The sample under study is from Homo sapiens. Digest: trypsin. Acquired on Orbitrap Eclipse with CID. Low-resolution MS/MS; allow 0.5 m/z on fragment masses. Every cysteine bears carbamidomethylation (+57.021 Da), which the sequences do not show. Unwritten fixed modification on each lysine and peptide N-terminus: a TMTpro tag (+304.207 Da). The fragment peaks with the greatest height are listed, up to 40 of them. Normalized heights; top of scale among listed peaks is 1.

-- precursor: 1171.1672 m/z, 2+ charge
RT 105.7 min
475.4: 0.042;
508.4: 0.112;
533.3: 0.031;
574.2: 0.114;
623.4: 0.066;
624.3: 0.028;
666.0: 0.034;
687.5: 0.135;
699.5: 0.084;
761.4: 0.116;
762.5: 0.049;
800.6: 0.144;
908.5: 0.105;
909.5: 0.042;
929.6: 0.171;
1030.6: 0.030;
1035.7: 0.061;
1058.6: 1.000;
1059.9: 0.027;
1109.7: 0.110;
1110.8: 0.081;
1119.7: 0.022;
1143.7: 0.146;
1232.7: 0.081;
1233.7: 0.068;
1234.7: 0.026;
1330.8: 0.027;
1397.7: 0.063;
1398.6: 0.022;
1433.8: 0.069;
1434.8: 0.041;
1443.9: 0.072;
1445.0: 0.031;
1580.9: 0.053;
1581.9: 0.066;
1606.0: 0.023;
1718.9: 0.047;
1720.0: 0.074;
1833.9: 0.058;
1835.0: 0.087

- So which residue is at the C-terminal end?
  Lysine, K.

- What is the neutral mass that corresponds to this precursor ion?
  2340.320 Da, calculated as (m/z − 1.00728) × 2.

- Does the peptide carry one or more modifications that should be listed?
  No.

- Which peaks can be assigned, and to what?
  508.4 -> y2 +GK; 623.4 -> y3 +D; 1109.7 -> y7; 1433.8 -> y10 +PNL; 1580.9 -> y11 +F; 533.3 -> b2 +LD; 761.4 -> b4 +LD; 908.5 -> b5 +F; 1119.7 -> b7 +PN; 1232.7 -> b8 +L; 1606.0 -> b11 +PYL; 1718.9 -> b12 +L; 1833.9 -> b13 +D; 624.3 -> y3 isotope; 762.5 -> b4 isotope; 909.5 -> b5 isotope; 1110.8 -> y7 isotope; 1233.7 -> b8 isotope; 1434.8 -> y10 isotope

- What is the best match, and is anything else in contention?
  1. LDLDFPNLPYLLDGK (firm, 99%)

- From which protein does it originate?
  Glutathione S-transferase Mu 3 (GSTM3, P21266), residues 57 to 71.